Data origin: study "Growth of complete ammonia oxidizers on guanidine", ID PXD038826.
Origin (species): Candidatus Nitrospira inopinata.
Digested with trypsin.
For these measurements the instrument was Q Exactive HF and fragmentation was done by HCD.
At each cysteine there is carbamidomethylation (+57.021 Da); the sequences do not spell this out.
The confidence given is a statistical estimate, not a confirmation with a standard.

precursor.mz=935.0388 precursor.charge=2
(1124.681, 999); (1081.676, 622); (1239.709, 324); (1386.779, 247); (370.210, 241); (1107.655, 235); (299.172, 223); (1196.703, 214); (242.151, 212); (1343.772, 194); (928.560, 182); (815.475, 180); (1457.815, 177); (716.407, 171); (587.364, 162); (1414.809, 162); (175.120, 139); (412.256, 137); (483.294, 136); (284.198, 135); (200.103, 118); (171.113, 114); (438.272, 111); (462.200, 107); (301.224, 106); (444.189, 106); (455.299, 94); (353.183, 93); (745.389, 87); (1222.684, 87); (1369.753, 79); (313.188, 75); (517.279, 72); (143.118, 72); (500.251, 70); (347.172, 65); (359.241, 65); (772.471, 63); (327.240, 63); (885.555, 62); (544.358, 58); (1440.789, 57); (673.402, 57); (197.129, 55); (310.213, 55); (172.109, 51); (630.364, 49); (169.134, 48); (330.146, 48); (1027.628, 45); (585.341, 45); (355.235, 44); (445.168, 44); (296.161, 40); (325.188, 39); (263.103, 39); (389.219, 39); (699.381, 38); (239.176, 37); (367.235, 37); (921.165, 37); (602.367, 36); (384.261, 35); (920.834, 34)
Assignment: LGIQAFDPVLVEGK(carb)AIR
Match probability: 0.90
Close rivals: none in contention
Mods: carbamylation on K14; Chemical formula: C85H141N23O24; Calculated monoisotopic mass: 1868.0520 Da; Precursor mass error: +5.9 ppm; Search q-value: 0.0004; Protein match: DNA-directed RNA polymerase subunit beta' (rpoC, A0A0S4KU45); Taxon: Candidatus Nitrospira; Residues the ladder does not order: L1-G2, G13-K14, A15-I16
Peak identities: 1124.681 y10; 1239.709 y11; 1386.779 y12; 370.210 int(GIQA); 1107.655 y10-NH3; 299.172 int(GIQ); 242.151 int(IQ); 928.560 y8; 815.475 y7; 1457.815 y13; 716.407 y6; 587.364 y5; 175.120 y1; 412.256 b4; 483.294 b5; 284.198 b3; 200.103 int(QA); 171.113 b2; 462.200 int(QAFD); 455.299 a5; 745.389 b7; 1222.684 y11-NH3; 1369.753 y12-NH3; 313.188 int(IQA); 143.118 a2; 347.172 int(QAF); 359.241 y3; 1440.789 y13-NH3; 197.129 int(PV); 310.213 int(PVL); 172.109 int(QA-CO); 630.364 b6; 169.134 int(PV-CO); 1027.628 y9; 263.103 int(FD); 699.381 y6-NH3; 602.367 a6; 384.261 a4